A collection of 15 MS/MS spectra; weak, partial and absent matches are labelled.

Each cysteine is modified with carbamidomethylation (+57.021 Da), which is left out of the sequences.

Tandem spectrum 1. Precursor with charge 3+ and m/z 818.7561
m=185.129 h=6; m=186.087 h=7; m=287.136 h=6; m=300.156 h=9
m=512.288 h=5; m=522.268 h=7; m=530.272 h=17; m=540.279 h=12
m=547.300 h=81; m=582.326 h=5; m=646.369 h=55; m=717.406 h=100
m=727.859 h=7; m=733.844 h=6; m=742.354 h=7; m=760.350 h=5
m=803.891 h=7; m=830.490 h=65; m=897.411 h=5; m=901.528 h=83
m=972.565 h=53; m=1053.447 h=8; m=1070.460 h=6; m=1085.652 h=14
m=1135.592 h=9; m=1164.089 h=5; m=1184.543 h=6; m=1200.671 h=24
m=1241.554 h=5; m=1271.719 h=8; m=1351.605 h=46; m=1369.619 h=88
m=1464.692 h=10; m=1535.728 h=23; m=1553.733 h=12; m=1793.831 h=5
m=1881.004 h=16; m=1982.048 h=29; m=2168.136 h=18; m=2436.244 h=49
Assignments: none made
Proposed peptides: none found

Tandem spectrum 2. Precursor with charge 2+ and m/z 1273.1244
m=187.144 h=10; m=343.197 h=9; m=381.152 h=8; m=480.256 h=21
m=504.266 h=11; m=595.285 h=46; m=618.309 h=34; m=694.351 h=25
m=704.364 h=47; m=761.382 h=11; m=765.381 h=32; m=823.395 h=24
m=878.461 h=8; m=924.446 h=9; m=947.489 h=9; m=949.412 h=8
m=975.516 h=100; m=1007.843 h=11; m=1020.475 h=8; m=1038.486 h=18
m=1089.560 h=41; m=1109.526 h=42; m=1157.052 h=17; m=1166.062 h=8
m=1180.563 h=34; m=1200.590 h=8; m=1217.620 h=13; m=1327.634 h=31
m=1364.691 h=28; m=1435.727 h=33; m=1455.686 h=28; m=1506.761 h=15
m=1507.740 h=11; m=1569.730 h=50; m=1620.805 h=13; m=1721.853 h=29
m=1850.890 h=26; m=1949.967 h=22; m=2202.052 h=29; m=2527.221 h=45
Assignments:
a2 187.144
b3 343.197
int(QHD) 381.152
b4 480.256
y4 504.266
b5 595.285
y5 618.309
b6 694.351
y6 765.381
b7 823.395
y7 878.461
b8 924.446
y8 975.516
b9-H2O 1020.475
b9 1038.486
y9 1089.560
b10 1109.526
y20-NH3^2+ 1157.052
b11 1180.563
y10-NH3 1200.590
y10 1217.620
b12 1327.634
y11 1364.691
y12 1435.727
b13 1455.686
y13 1506.761
b14 1569.730
y14 1620.805
y15 1721.853
y16 1850.890
y17 1949.967
y19 2202.052
Proposed peptides:
1. TIQHDVETNAAFQNPLFNDELK isolated at M+1 | 99%
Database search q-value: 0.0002 | Stretches of unproven order: T1-Q3, D19-K22

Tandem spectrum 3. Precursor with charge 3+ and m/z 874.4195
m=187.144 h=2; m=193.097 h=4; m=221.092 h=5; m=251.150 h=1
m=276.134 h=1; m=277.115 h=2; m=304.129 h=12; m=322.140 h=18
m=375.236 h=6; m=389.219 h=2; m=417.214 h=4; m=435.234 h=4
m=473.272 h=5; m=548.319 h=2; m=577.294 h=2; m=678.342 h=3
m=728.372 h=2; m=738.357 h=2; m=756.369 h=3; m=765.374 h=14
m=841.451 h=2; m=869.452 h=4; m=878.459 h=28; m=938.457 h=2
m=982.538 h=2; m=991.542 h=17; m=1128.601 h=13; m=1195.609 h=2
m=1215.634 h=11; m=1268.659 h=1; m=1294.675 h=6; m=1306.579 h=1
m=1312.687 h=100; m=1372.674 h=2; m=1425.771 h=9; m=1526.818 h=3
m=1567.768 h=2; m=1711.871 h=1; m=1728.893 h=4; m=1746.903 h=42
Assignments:
y5 473.272
y13 1306.579
Proposed peptides:
1. IDLPSVSSTSTGVASSEQDATDPASAK | 55%
2. something else | 45%

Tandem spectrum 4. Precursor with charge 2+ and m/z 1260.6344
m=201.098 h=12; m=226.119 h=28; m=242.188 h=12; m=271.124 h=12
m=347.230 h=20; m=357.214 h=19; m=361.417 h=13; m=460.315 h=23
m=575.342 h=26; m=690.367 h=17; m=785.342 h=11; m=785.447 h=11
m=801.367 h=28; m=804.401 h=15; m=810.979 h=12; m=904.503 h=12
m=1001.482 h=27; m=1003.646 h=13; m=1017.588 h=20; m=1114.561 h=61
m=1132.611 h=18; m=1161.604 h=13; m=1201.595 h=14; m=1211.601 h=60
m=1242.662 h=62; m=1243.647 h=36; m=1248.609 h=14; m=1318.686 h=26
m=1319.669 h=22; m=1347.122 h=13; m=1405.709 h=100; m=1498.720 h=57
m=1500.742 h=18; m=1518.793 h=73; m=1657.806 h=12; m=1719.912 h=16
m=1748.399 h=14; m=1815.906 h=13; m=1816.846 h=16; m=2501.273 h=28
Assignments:
b2 242.188
y3 347.230
b3 357.214
y4 460.315
y5 575.342
y6 690.367
y7-H2O 785.447
b7 801.367
y8 904.503
b9 1001.482
y9 1017.588
b10 1114.561
y10 1132.611
b11 1201.595
y11-H2O 1243.647
y12 1318.686
y13 1405.709
y14 1518.793
y17-H2O 1815.906
Proposed peptides:
1. IKDAEEDSLLSGEDLTLDDISLK isolated at M+1 | 99%
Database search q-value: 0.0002 | Stretches of unproven order: I1-K2, A4-D7, S8-L9, G12-E13, T16-L17, S21-K23

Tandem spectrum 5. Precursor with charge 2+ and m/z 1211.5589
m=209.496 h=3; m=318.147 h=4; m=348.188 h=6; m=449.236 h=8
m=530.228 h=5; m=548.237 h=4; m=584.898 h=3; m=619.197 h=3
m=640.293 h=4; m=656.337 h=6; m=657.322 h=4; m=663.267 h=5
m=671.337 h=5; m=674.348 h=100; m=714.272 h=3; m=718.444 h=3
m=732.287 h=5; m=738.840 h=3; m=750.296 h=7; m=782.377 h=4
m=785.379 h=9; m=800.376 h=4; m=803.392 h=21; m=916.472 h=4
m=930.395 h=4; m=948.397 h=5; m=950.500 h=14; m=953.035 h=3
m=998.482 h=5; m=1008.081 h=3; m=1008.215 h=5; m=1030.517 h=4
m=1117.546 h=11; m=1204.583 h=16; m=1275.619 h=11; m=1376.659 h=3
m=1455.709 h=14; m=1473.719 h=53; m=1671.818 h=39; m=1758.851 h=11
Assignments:
b3 318.147
y3 348.188
y4 449.236
b5-H2O 530.228
b5 548.237
y6-H2O 656.337
y6-NH3 657.322
b6 663.267
y6 674.348
b7-H2O 732.287
b7 750.296
y7-H2O 785.379
y7 803.392
y8 916.472
b9-H2O 930.395
b9 948.397
y9 1030.517
y10 1117.546
y11 1204.583
y12 1275.619
y13 1376.659
y14-H2O 1455.709
y14 1473.719
y16 1671.818
y17 1758.851
Proposed peptides:
1. LGM[Oxidation]TEDSPTPTASSNIEPQTSNK isolated at M+1 | 99%
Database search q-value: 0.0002 | Stretches of unproven order: L1-M3, T4-E5, P8-T9, P18-Q19, S21-K23

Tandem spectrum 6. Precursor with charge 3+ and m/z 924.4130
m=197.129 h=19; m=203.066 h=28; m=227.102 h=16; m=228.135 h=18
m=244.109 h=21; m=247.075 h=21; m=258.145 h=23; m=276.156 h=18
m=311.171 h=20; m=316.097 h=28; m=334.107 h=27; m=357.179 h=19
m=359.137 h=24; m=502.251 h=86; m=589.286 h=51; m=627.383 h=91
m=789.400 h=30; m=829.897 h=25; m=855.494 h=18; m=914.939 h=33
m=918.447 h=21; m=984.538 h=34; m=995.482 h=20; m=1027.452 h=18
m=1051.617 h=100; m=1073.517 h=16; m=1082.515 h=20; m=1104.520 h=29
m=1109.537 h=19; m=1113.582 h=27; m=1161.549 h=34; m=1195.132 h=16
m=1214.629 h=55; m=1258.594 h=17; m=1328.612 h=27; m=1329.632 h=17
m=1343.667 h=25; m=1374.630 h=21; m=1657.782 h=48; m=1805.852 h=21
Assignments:
b2 203.066
y2-H2O 258.145
y2 276.156
b3-H2O 316.097
b3 334.107
y4 502.251
y5 589.286
y7 789.400
y8 918.447
y9 1104.520
y11 1328.612
y14 1657.782
Proposed peptides:
1. DSMDSASSLAFTLDSHWESLSPEEK isolated at M+2 | 90%
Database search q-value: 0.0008 | Stretches of unproven order: D1-S2, D4-F11, T12-D14, S15-H16, S19-L20, P22-E23, E24-K25

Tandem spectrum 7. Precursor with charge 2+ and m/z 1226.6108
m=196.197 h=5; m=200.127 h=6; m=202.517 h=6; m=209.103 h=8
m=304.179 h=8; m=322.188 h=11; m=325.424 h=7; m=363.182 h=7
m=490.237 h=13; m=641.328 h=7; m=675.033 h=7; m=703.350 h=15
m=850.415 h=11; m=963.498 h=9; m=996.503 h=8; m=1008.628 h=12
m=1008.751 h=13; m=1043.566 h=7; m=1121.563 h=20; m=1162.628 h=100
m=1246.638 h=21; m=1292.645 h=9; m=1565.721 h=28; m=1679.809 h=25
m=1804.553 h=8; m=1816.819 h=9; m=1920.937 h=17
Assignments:
y5 490.237
b7-H2O 641.328
y8 703.350
y9 850.415
y10 963.498
y15 1565.721
Proposed peptides:
1. LTSGTQAILENTEELFGGVGSNGR isolated at M+2 | 60%
2. something else | 40%

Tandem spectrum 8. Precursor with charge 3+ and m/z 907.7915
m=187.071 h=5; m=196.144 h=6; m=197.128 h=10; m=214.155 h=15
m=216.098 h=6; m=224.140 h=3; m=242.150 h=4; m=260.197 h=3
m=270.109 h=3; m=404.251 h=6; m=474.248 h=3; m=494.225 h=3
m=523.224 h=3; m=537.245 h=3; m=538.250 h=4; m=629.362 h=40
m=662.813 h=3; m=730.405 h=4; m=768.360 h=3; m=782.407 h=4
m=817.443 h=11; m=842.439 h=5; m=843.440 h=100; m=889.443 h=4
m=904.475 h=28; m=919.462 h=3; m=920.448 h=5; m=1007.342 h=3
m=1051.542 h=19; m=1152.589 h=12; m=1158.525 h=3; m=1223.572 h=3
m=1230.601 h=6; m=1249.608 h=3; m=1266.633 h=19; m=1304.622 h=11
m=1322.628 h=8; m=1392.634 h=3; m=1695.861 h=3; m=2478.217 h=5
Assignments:
int(GE) 187.071
a2 214.155
int(TN) 216.098
b2-H2O 224.140
b2 242.150
y2 260.197
y4 404.251
y6 629.362
y7 730.405
b8-H2O 782.407
y8 817.443
y9 904.475
b9-H2O 919.462
b9-NH3 920.448
y10 1051.542
y11 1152.589
y12-NH3 1249.608
y12 1266.633
b13-H2O 1322.628
y16 1695.861
y24 2478.217
Proposed peptides:
1. QLGETASIHSTNTLNTFSSTPQGSLK isolated at M+2 | 90%
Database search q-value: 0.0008 | Stretches of unproven order: Q1-L2, G3-S10, T11-L14, P21-Q22, G23-S24, L25-K26

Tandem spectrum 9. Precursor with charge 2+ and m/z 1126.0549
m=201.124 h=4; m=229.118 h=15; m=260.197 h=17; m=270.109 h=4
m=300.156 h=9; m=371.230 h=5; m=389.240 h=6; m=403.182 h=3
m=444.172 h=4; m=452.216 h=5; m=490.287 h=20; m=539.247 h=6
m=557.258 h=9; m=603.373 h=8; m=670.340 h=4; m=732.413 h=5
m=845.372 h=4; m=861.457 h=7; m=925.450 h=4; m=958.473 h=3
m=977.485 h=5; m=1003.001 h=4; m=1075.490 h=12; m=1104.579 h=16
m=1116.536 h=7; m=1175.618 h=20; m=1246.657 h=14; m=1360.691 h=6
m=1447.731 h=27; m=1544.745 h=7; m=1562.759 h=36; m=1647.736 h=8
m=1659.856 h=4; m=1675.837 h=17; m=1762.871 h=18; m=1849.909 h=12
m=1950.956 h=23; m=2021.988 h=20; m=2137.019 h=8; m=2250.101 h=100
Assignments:
a2 201.124
b2 229.118
y2 260.197
b3 300.156
y3-H2O 371.230
y3 389.240
int(SSLD) 403.182
y4 490.287
b6-H2O 557.258
y5 603.373
b7-H2O 670.340
y6 732.413
y7 861.457
y17^2+ 925.450
y8-H2O 958.473
b11 1075.490
y9 1104.579
y10 1175.618
y11 1246.657
y12 1360.691
y13 1447.731
y14-H2O 1544.745
y14 1562.759
b16 1647.736
y15 1675.837
y16 1762.871
y17 1849.909
y18 1950.956
y19 2021.988
y20 2137.019
p 2250.101
Proposed peptides:
1. IDATSSLDSNAAKDEEITELK isolated at M+1 | 99%
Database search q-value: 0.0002 | Stretches of unproven order: K13-D14, L20-K21

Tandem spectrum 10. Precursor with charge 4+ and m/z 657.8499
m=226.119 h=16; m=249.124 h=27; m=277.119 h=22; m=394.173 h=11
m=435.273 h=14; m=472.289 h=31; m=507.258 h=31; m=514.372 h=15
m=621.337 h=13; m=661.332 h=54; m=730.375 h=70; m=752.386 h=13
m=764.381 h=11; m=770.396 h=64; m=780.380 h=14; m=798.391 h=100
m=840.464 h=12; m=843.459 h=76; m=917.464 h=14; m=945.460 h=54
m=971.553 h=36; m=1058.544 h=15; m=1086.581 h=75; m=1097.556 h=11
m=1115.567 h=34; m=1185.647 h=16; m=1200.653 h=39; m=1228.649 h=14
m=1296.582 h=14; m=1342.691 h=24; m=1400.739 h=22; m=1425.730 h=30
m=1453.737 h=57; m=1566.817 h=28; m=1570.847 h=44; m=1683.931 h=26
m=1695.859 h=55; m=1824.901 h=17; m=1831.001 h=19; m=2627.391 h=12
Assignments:
b3 394.173
y4 472.289
b4 507.258
b6 661.332
y6 730.375
a7 770.396
b7-H2O 780.380
b7 798.391
y7 843.459
a8 917.464
b8 945.460
y8 971.553
b9 1058.544
y9 1086.581
b10-H2O 1097.556
b10 1115.567
y10 1185.647
a11 1200.653
b11 1228.649
b12 1342.691
y12 1400.739
b13-H2O 1425.730
y14 1570.847
y15 1683.931
y16 1831.001
Proposed peptides:
1. [Delta:H(2)C(2)]-HTELPGHFIGLNTVDKLEESPLR | 80%
2. something else | 20%

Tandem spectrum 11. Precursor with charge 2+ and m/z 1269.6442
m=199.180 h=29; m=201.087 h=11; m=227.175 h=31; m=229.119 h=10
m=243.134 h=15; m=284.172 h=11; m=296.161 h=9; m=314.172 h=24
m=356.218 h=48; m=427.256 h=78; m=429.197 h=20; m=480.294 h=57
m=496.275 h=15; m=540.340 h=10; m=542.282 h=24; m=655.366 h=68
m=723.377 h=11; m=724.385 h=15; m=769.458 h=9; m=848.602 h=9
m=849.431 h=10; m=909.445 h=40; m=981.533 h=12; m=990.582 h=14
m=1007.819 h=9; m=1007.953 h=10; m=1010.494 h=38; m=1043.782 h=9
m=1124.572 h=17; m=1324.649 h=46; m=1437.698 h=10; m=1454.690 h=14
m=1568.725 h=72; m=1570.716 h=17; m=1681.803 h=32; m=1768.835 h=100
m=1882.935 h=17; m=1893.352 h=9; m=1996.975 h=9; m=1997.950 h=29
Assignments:
a2 199.180
int(EA) 201.087
b2 227.175
int(ID) 229.119
int(IE) 243.134
y2 284.172
int(IEA-H2O) 296.161
int(IEA) 314.172
b3 356.218
b4 427.256
int(EAID) 429.197
y4 480.294
b5 540.340
b6 655.366
y6 723.377
y6 13C 724.385
y8 909.445
y9 1010.494
y12 1324.649
y14 1568.725
y15 1681.803
y16 1768.835
Proposed peptides:
1. IIEAIDLSIDESNLTGENEPVHK isolated at M+2 | 99%
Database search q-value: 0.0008 | Stretches of unproven order: D10-E11, S12-L14, G16-E17, N18-E19, P20-V21, H22-K23

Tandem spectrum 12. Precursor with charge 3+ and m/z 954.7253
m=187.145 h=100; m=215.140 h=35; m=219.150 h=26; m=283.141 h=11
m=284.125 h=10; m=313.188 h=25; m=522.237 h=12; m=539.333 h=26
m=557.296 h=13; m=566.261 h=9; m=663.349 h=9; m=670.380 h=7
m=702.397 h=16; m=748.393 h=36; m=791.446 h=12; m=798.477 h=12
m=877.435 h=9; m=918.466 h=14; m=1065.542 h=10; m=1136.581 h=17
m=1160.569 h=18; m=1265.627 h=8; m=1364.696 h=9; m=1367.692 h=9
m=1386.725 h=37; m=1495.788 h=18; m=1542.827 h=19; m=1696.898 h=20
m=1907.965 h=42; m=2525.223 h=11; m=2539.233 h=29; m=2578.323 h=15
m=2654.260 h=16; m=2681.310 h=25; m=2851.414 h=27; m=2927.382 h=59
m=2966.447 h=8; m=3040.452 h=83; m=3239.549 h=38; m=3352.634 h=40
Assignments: none made
Proposed peptides: no peptide assigned

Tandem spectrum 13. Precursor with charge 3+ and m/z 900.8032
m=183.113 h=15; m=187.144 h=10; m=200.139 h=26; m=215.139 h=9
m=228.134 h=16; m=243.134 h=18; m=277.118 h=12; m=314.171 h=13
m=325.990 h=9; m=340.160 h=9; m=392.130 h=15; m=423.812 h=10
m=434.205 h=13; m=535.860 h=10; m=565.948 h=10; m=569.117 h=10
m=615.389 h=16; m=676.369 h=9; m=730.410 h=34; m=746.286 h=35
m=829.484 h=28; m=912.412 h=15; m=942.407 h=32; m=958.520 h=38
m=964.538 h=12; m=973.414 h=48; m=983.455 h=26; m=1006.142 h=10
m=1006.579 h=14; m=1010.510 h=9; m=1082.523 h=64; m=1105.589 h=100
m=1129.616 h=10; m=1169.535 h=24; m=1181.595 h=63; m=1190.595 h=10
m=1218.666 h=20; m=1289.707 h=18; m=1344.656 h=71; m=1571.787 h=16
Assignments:
a2 200.139
b2 228.134
y8 912.412
b10-H2O 964.538
y9 983.455
y18^2+ 1010.510
y10 1082.523
b11 1129.616
y11 1181.595
y12 1344.656
y14 1571.787
Proposed peptides:
1. QVGPSIVSTLFNIYVVASD[Dehydrated]DHISTR | 10%
2. QVGPSIVSTLFNIYVVASDD[Dehydrated]HISTR | 10%
3. QVGPSIVSTLFNIYVVASDDHIS[Dehydrated]TR | 5%
4. something else | 75%

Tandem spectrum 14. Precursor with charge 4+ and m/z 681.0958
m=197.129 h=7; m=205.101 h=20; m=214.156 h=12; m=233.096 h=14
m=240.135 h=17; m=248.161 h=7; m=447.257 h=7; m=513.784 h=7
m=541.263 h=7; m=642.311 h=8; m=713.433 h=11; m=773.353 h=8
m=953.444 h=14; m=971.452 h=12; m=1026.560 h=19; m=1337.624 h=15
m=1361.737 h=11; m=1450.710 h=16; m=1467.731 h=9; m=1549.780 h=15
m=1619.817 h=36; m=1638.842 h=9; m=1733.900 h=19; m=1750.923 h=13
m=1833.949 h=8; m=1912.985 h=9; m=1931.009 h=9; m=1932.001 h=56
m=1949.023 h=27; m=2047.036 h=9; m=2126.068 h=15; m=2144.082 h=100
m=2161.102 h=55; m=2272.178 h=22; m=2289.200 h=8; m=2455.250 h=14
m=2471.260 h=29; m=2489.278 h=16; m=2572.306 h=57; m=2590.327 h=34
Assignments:
a2 205.101
b2 233.096
b7 773.353
b9-H2O 953.444
b9 971.452
y13-NH3 1337.624
y14-NH3 1450.710
y14 1467.731
y15-NH3 1549.780
y16-H2O 1619.817
y17-NH3 1733.900
y17 1750.923
y18-H2O 1833.949
y19-H2O 1931.009
y19-NH3 1932.001
y19 1949.023
y20-NH3 2047.036
y21-NH3 2144.082
y21 2161.102
y22-NH3 2272.178
y22 2289.200
y24-H2O 2471.260
y24 2489.278
y25-H2O 2572.306
y25 2590.327
Proposed peptides:
1. MTAEKPDPTLAVICGAATKAFLASEE | 55%
2. something else | 45%

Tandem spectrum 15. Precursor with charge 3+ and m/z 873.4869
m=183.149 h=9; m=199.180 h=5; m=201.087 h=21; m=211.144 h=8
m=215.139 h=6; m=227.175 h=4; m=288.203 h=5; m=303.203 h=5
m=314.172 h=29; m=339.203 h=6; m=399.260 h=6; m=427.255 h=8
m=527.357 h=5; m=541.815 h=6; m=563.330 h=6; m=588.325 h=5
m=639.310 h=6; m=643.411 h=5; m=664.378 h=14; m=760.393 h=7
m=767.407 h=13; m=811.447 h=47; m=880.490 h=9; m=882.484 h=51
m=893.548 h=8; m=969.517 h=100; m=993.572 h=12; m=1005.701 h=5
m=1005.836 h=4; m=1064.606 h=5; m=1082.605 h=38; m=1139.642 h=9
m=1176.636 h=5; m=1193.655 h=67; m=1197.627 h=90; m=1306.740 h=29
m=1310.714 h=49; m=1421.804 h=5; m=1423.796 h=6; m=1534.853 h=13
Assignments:
int(PI-CO) 183.149
int(LI-CO) 199.180
b2 201.087
int(PI) 211.144
int(LI) 227.175
y2 288.203
b3 314.172
int(PIQ) 339.203
a4 399.260
b4 427.255
y4 563.330
b11-H2O^2+ 588.325
int(PIQNGE) 639.310
y5 664.378
y6 811.447
y7 882.484
b8 893.548
y8 969.517
b10 1064.606
y9 1082.605
b11-NH3 1176.636
b11 1193.655
y10 1197.627
b12 1306.740
y11 1310.714
y12 1423.796
b14 1534.853
Proposed peptides:
1. AELIKPIQNGEIIDISAFTQFLR isolated at M+2 | 99%
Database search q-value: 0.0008 | Stretches of unproven order: A1-E2, K5-Q8, N9-G10, Q20-F21, L22-R23

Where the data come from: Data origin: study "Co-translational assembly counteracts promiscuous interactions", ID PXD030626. The specimen is from Saccharomyces cerevisiae. The protein sample was treated with trypsin for digestion. The instrument used was Orbitrap Fusion Lumos. Fragment peaks have been charge-reduced to 1+ wherever their charge could be determined.